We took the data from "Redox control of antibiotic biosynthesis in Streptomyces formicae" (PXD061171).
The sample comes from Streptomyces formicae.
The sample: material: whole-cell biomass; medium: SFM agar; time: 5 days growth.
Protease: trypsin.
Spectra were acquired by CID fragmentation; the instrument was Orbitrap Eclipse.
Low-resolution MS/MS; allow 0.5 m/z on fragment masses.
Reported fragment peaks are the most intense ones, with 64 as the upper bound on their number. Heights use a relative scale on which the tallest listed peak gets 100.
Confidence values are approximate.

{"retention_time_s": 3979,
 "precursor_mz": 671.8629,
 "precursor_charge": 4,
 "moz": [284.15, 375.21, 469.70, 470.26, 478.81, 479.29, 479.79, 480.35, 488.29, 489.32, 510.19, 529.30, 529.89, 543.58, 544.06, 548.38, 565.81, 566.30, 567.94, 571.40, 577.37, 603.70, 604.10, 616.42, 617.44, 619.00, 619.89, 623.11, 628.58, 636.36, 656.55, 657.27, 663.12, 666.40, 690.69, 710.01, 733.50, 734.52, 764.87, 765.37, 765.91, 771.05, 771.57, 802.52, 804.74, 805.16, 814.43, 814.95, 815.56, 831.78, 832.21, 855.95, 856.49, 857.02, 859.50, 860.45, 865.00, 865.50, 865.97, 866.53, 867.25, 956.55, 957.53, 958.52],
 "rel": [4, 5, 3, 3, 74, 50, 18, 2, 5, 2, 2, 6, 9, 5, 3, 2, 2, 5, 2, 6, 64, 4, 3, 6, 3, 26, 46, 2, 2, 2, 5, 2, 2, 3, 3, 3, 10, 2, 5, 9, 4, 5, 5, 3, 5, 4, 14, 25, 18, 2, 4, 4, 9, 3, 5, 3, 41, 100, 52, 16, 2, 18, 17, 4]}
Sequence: [TMTpro]-ARPLPYQPDADVTPGEGGALTVR
Confidence: 0.90
Theoretical neutral mass: 2683.4254 Da; Mass error: -1.1 ppm; Share of listed intensity explained: 25%; Bonds covered: 9 of 22; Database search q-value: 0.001; Protein match: phospholipase C (KY5_5660, A0A291QGJ5); Position in protein: 521-543; Stretches of unproven order: A1-A10, E16-G17, G18-A19, T21-R23
Ion assignments:
478.81 → y10^2+
865.00 → b13^2+
956.55 → y10
814.43 → b12^2+
765.37 → b11^2+
529.30 → y11^2+
616.42 → y6
375.21 → y3
488.29 → y4
859.50 → y9
617.44 → y6 13C
802.52 → y8
636.36 → y13^2+